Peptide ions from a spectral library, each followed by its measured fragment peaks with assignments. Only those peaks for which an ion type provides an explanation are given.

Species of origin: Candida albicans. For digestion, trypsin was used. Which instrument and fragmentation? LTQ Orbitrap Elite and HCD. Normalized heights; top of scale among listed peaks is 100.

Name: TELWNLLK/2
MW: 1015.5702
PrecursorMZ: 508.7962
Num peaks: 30
102.056 10 imm(E)
129.103 17 y1-18
130.087 13 y1-17
147.114 23 y1
159.093 24 imm(W)
199.181 6 int(LL-28)
200.141 6 int(NL-28)
203.104 100 a2
213.088 4 b2-18
227.177 3 int(LL)
228.136 8 int(NL)
231.099 57 b2
242.187 2 y2-18
244.167 5 y4(2+)
260.198 15 y2
272.177 6 int(LW-28)
300.172 14 int(LW)
301.131 23 int(WN)
326.175 2 b3-18
341.221 8 int(NLL)
344.184 3 b3
373.283 11 y3
414.216 44 int(LWN)
470.305 3 y4-17
487.327 16 y4
527.301 11 int(LWNL)
656.377 3 y5-17
673.407 24 y5
786.492 30 y6
915.534 5 y7
Assignment confidence: 99%

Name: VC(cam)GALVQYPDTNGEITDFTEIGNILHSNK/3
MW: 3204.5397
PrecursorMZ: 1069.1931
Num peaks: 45
101.072 14 imm(Q)
110.072 18 imm(H)
120.082 18 imm(F)
129.103 14 y1-18
136.076 32 imm(Y)
232.114 16 a2
242.151 30 int(GAL)
260.108 36 b2
261.157 13 y2
289.098 100 int(C(cam)GA)
314.135 16 int(PDT)
317.130 59 b3
341.220 42 int(LVQ)
348.191 43 y3
360.172 22 a4
376.152 29 int(YPD)
388.167 74 b4
391.202 14 int(VQY)
402.183 71 int(C(cam)GAL)
428.181 17 int(PDTN)
473.257 52 a5
485.253 65 y4
501.252 74 b5
504.212 42 int(QYPD)
572.329 12 a6
598.335 41 y5
600.324 32 b6
614.245 34 int(PDTNGE)
728.377 21 b7
882.485 69 y8
891.444 21 b8
995.569 36 y9
1124.613 20 y10
1149.061 11 y21-18(2+)
1149.561 23 y21-17(2+)
1158.066 50 y21(2+)
1225.658 33 y11
1239.604 25 y22(2+)
1295.126 24 y23-17(2+)
1372.730 29 y12
1487.762 17 y13
1488.771 21 y13 isotope
1588.817 35 y14
1701.899 15 y15
1702.888 17 y15 isotope
Assignment confidence: 99%

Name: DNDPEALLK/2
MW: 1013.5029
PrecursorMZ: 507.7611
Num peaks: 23
102.056 11 imm(E)
129.103 100 y1-18
130.087 38 y1-17
147.114 78 y1
202.083 18 a2
212.067 21 b2-18
213.052 21 b2-17
230.079 50 b2
242.189 7 y2-18
260.198 29 y2
298.141 29 int(PEA)
328.079 18 b3-17
335.714 13 y6(2+)
345.106 10 b3
373.283 10 y3
411.227 25 int(PEAL)
413.168 15 int(DPEA)
444.322 15 y4
524.310 10 int(PEALL)
555.356 10 y5-18
573.364 16 y5
670.417 74 y6
785.448 17 y7
Assignment confidence: 99%

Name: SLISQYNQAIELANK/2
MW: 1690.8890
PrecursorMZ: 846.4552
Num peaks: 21
101.072 36 imm(Q)
102.056 12 imm(E)
129.103 52 y1-18
130.087 22 y1-17
136.077 55 imm(Y)
147.114 46 y1
173.130 77 a2
183.114 9 b2-18
201.125 100 b2
261.157 27 y2
314.146 9 int(NQA)
314.209 20 b3
332.195 25 y3
445.279 20 y4
574.323 29 y5
687.410 17 y6
758.445 17 y7
886.498 9 y8
1000.549 25 y9
1163.611 25 y10
1378.706 26 y12
Assignment confidence: 99%

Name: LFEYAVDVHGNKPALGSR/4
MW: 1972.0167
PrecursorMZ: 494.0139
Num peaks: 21
102.056 8 imm(E)
110.072 17 imm(H)
120.082 100 imm(F)
136.077 30 imm(Y)
175.120 8 y1
233.166 16 a2
261.162 4 b2
286.141 4 int(AVD)
300.678 3 y6(2+)
432.263 3 y4
503.301 3 y5
510.277 2 y10-17(2+)
518.789 9 y10(2+)
568.327 5 y11(2+)
600.353 12 y6
625.840 6 y12(2+)
675.373 4 y13(2+)
710.891 6 y14(2+)
792.424 3 y15(2+)
899.510 11 y9
1036.562 4 y10
Assignment confidence: 99%

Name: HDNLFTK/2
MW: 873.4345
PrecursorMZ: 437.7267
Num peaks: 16
110.072 100 imm(H)
120.082 48 imm(F)
129.103 97 y1-18
130.087 52 y1-17
147.114 64 y1
230.152 11 y2-18
248.162 40 y2
253.094 18 b2
343.163 9 int(DNL)
349.128 10 b3-18
367.138 18 b3
452.226 10 a4
480.224 25 b4
599.294 5 a5
627.292 8 b5
737.390 6 y6
Assignment confidence: 99%